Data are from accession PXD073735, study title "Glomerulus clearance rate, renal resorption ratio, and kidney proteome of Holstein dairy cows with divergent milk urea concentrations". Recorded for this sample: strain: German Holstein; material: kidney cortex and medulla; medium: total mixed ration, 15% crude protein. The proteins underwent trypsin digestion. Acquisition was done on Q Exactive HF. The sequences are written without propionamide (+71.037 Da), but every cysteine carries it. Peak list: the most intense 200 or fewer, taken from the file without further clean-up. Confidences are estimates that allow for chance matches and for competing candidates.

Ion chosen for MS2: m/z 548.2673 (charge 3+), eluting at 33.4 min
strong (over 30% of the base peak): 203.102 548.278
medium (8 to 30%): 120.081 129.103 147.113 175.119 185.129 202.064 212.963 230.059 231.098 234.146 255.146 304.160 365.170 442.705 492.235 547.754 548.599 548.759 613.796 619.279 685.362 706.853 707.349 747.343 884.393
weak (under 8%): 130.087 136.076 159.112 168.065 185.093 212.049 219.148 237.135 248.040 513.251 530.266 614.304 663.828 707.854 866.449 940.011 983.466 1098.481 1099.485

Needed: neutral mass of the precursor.
1641.780 Da; that is (m/z − 1.00728) times 3.

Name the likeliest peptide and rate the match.
TESVKDVHQWEER (prob. 0.99)

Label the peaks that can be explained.
a2: 203.102
y11^2: 706.853
y5: 747.343
y11^2 M+1: 707.349
b2: 231.098
y7^2: 492.235
y6^2: 442.705
y6: 884.393
y4: 619.279
y5-18^2: 365.170
y1: 175.119
y9^2: 613.796
y2: 304.160
internal VH: 237.135
y7: 983.466
y8 M+1: 1099.485
y9^2 M+1: 614.304
y11^2 M+2: 707.854
y8: 1098.481

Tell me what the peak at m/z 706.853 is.
That's y11^2 at m/z 706.853, in other words the last 11 residues (SVKDVHQWEER), charge 2+.

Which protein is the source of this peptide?
11-beta-hydroxysteroid dehydrogenase type 2 (HSD11B2, O77667), residues 267 to 279.